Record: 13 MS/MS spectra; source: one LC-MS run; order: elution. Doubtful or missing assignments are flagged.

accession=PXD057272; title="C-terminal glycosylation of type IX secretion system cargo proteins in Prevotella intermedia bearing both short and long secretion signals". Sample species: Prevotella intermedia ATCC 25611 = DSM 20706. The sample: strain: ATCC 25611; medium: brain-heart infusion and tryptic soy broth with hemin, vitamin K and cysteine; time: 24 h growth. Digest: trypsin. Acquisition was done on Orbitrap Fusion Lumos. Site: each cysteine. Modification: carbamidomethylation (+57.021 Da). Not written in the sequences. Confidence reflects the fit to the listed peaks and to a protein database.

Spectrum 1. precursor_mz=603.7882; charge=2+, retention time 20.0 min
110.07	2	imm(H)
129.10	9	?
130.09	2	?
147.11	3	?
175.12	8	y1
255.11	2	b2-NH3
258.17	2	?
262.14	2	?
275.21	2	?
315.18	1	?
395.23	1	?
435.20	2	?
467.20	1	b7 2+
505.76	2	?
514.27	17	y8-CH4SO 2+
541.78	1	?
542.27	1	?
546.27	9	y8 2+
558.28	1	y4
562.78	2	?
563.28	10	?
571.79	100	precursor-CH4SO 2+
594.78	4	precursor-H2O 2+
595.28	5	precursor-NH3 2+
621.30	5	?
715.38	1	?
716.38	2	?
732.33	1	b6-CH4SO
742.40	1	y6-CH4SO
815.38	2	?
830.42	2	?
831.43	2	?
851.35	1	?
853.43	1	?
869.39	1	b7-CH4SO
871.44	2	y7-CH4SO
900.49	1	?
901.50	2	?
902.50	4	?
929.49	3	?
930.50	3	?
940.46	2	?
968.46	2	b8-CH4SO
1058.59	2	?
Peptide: DRETFM[Oxidation]HVR - 90%
Mods: oxidation on M6
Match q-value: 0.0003

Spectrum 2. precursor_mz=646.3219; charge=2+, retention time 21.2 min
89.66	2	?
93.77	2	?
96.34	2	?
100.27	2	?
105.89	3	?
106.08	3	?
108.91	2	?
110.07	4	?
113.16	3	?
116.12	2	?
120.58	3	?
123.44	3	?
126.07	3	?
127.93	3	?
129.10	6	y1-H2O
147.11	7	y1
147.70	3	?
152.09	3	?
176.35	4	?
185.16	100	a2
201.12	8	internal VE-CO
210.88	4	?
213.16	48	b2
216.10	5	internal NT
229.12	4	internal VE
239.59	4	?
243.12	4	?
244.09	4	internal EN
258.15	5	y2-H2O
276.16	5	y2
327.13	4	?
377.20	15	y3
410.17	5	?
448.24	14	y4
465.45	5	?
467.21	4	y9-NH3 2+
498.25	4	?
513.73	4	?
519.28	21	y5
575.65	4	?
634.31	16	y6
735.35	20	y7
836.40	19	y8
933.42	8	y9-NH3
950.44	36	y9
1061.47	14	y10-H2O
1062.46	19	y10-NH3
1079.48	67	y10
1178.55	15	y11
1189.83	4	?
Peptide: IVENTTDAATEK - 99%
Mods: none
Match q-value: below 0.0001

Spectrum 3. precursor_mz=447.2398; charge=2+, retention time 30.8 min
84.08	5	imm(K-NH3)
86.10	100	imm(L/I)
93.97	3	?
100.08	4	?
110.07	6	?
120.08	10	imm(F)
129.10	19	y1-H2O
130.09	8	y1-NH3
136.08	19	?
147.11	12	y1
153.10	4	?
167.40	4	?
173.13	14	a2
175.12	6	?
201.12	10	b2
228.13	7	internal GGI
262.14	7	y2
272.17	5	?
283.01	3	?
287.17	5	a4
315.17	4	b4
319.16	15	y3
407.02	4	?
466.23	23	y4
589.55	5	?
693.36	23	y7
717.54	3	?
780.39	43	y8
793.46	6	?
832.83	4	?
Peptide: ISGGIFGDK - 99%
Mods: none
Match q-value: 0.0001

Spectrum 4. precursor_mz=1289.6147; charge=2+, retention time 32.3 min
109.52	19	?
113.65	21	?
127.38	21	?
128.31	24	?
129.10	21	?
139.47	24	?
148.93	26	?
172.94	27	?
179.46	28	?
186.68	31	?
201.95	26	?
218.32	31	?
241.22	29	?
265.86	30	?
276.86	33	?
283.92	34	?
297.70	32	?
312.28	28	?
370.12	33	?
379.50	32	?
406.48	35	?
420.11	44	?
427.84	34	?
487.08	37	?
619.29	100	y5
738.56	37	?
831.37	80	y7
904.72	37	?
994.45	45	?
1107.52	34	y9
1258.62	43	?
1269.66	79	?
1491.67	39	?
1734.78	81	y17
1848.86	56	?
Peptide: M[Oxidation]KEVGAVIGGEGNGGVIYPDSHYGR - 90%
Mods: oxidation on M1
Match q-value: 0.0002

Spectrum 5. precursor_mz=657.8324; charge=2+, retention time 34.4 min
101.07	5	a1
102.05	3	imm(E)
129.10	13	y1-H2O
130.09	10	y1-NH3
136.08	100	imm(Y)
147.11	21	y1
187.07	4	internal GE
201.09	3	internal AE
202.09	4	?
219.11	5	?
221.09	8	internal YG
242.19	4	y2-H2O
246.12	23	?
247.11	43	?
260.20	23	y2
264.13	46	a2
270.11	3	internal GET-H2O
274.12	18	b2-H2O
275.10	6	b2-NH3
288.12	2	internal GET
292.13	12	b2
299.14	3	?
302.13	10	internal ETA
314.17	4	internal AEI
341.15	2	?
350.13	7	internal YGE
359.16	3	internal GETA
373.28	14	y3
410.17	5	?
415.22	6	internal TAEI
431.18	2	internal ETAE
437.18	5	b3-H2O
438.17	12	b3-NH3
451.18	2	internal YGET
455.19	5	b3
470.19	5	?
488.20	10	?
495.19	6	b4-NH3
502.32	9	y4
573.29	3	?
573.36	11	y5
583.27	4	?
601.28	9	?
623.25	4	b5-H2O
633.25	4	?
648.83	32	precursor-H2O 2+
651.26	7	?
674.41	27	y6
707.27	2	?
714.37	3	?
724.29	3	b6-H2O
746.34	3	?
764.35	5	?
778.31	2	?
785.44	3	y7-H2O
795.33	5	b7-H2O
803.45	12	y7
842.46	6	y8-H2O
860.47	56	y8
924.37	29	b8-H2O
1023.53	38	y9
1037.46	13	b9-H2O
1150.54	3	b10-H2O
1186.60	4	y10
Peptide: QYYGETAEILK - 99%
Mods: none
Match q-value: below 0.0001

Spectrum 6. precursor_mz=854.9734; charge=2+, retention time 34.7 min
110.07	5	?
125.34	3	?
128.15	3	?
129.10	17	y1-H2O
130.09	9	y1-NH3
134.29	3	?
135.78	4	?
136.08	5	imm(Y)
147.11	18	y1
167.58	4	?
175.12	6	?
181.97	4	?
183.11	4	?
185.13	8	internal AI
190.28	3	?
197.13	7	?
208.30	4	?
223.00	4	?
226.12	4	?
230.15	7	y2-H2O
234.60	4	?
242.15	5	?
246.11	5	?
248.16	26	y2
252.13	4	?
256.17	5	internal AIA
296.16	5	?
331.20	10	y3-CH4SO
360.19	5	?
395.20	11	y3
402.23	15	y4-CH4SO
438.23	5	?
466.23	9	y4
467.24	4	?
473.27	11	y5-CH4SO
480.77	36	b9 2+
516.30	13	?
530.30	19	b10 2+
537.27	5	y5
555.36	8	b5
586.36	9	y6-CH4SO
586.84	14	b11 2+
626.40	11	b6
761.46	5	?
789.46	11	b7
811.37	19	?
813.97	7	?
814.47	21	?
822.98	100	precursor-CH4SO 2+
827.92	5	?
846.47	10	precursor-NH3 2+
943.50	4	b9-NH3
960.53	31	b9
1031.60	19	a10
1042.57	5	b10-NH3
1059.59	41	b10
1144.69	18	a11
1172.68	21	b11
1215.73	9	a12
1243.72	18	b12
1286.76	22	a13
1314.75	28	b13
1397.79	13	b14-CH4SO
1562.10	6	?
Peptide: RITAIAYNGVLAAM[Oxidation]TK - 99%
Mods: oxidation on M14
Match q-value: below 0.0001

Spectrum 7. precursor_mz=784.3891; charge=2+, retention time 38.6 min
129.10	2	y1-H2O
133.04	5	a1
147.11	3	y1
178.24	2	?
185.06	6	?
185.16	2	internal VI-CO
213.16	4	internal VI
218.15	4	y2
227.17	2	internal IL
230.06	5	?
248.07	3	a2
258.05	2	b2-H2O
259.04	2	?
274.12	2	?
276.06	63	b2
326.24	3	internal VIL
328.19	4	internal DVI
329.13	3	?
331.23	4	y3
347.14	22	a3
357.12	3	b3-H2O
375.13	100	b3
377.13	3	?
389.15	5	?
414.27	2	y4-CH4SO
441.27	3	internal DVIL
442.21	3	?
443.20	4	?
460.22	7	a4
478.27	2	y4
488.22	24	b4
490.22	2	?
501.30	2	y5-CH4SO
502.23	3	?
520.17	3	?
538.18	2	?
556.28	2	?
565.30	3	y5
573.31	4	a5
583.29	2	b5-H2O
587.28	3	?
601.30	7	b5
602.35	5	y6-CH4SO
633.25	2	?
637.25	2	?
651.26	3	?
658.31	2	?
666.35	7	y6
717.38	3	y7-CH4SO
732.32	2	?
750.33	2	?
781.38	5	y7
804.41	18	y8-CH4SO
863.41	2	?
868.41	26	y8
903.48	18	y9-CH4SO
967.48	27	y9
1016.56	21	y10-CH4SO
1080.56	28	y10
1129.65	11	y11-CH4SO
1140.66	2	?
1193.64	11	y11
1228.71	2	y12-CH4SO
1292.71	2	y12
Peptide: CDVILVSDTSM[Oxidation]IAK - 99%
Mods: oxidation on M11
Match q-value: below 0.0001

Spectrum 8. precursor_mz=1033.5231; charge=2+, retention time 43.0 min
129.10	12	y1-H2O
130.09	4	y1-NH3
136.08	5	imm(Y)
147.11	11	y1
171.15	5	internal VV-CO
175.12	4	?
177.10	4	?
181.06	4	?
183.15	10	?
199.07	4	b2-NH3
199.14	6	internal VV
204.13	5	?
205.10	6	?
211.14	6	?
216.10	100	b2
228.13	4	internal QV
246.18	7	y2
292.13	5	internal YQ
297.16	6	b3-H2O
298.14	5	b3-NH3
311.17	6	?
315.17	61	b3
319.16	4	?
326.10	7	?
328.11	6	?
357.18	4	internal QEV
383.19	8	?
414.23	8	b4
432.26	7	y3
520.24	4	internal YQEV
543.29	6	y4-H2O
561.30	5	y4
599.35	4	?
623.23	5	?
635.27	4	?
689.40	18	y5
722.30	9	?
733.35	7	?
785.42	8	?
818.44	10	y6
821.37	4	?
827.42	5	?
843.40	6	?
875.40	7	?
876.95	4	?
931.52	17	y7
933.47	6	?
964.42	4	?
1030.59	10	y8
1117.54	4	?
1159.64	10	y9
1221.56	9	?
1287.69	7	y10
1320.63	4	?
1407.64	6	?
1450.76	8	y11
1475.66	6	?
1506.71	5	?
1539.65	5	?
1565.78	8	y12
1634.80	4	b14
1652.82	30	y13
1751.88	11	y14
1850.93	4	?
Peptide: SQVVSDYQEVLEKEWVK - 99%
Mods: none
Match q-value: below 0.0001

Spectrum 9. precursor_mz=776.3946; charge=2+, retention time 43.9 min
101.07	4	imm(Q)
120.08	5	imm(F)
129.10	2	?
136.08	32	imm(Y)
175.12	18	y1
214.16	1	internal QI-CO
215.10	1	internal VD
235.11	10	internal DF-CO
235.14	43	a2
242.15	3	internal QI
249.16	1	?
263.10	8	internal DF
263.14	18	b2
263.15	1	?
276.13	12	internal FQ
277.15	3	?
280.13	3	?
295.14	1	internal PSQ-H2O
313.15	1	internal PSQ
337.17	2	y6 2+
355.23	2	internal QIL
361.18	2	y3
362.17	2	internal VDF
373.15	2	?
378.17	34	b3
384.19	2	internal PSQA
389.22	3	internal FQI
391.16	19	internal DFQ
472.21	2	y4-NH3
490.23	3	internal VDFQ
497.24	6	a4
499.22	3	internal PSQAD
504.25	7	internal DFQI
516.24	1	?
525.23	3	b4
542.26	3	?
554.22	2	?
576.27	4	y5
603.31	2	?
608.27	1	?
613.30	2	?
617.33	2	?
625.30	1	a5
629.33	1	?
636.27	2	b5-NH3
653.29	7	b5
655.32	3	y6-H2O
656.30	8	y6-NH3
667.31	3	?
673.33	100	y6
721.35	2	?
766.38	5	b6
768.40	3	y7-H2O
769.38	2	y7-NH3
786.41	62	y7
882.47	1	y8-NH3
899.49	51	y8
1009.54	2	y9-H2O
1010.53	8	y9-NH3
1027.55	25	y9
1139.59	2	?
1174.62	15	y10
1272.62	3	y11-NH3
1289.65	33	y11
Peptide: YVDFQILPSQADR - 99%
Mods: none
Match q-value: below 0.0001

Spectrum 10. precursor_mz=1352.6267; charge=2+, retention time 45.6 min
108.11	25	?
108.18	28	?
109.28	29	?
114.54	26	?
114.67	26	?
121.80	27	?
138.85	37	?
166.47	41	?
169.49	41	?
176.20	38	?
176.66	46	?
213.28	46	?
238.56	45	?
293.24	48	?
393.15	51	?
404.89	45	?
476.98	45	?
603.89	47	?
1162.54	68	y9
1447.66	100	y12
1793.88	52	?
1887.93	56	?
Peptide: M[Oxidation]AADNLQLGNNVVADCCNPIELTR - 60%

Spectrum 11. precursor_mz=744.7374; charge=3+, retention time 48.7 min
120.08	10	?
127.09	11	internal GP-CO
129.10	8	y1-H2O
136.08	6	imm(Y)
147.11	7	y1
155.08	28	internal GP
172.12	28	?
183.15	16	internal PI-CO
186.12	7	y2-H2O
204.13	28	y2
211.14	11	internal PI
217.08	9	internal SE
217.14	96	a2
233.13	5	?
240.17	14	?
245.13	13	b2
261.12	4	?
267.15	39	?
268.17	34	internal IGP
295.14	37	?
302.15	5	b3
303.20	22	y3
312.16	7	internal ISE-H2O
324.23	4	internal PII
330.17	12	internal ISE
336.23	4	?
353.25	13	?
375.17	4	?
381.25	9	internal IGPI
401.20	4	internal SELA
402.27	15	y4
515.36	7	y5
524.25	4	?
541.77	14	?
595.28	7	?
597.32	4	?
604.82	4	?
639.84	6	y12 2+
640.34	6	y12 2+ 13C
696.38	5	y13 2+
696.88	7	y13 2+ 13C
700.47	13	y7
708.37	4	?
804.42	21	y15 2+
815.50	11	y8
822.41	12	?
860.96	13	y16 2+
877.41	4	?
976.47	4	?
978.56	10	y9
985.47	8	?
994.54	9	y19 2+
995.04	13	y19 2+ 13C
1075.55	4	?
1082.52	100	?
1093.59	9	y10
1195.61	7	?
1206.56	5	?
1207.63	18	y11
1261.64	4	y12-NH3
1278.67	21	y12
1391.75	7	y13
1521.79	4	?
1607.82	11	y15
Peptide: MIGPIISELANDYDGKIVVGK - 99%
Mods: none
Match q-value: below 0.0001
Likely also present: FFIPYNLAYGER, 2+, precursor 745.38. Ions: b2 (295.14), y4 (524.25), y5 (595.28), y6 (708.37), y7 (822.41), y8 (985.47), y9 (1082.52), y10 (1195.61)

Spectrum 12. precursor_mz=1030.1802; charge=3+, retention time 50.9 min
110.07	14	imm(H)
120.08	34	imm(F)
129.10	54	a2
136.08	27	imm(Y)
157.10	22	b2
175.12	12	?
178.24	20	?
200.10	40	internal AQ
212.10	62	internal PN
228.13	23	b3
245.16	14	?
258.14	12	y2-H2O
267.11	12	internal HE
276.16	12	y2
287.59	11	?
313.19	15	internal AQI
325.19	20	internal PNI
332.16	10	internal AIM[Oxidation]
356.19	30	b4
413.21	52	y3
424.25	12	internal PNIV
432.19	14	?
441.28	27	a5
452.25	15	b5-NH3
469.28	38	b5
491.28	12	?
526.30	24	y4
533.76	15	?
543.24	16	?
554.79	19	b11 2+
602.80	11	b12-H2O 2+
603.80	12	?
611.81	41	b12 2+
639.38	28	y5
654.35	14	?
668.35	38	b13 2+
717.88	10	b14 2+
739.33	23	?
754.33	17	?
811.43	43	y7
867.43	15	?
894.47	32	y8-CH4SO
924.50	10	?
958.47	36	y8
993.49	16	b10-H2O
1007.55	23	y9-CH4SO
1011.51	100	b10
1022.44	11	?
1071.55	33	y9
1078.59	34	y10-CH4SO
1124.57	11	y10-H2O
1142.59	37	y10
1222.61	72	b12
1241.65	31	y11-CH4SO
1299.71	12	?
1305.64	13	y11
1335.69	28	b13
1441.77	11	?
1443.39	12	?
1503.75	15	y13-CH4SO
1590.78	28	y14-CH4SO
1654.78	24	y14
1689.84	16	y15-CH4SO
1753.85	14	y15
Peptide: GVAQIKPDSDPNIVSDFYAIM[Oxidation]GDILHEK - 99%
Mods: oxidation on M21
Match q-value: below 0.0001

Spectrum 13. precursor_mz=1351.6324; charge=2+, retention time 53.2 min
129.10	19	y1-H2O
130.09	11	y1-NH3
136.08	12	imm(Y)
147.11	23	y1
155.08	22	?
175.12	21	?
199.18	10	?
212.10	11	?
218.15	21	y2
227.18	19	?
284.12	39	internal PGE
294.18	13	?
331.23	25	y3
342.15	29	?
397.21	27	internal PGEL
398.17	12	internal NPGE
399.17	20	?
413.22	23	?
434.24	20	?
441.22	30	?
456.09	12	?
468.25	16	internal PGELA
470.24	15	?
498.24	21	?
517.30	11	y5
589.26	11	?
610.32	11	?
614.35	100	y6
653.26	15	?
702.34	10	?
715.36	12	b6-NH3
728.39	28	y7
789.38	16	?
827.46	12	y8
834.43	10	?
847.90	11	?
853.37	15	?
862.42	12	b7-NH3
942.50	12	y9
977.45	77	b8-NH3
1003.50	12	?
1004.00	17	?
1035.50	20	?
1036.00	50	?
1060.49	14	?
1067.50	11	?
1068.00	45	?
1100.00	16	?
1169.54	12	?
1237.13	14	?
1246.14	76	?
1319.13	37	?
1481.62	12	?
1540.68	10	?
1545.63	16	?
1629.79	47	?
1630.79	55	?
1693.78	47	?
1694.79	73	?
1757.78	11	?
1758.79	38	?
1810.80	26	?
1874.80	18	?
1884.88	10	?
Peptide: QRYGNLFDMYEEITDVNPGELAK - 90%
Mods: none
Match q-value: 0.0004